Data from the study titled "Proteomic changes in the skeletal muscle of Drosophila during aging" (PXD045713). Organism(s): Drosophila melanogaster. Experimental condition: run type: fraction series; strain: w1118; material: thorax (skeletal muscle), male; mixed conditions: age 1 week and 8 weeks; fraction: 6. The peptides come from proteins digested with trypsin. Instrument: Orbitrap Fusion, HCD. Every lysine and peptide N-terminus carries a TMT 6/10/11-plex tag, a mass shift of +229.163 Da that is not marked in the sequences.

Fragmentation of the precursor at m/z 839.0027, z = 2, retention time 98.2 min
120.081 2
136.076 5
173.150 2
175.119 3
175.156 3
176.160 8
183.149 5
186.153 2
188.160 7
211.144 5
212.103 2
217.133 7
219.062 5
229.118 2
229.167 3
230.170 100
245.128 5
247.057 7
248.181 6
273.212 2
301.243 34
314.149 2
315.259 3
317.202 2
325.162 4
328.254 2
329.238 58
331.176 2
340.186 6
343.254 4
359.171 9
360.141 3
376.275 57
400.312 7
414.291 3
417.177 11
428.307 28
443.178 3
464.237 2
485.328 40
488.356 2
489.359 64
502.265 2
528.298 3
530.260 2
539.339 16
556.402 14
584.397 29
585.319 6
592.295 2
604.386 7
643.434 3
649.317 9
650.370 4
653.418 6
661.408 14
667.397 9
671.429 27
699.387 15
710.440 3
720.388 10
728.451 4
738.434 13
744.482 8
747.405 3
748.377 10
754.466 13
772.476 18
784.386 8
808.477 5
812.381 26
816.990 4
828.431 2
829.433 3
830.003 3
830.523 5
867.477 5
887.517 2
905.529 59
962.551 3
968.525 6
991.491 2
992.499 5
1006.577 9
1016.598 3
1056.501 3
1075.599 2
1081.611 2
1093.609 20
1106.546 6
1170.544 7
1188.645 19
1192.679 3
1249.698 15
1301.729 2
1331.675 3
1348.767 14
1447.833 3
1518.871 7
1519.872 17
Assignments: 376.28 y1, 489.36 y2, 604.39 y3, 661.41 y4, 808.48 y5, 905.53 y6, 1006.58 y7, 1093.61 y8, 1192.68 y9, 1249.70 y10, 1348.77 y11, 329.24 b1, 428.31 b2, 485.33 b3, 584.40 b4, 671.43 b5, 772.48 b6, 1016.60 b8, 1188.65 b10, 1301.73 b11, 887.52 y6-H2O, 1075.60 y8-H2O, 653.42 b5-H2O, 754.47 b6-H2O, 301.24 a1, 400.31 a2, 556.40 a4, 643.43 a5, 744.48 a6, 830.00 p-H2O++, 217.13 int PF-CO, 229.12 int DI, 245.13 int PF, 417.18 int PFGD, 530.26 int PFGDI, 120.08 immonium F, 230.17 whole tag
First choice: VVGVSTPFGDIK (confident, 99%)
Mods: only the fixed ones | Chemical formula: C72[13C]8H131N15[15N]2O21 | Calculated monoisotopic mass: 1675.9915 Da | Mass error: -0.4 ppm | Explained intensity: 68% | Cleavages seen: 11 of 11 | Precursor neutral mass: 1675.991 Da | Stretches of unproven order: none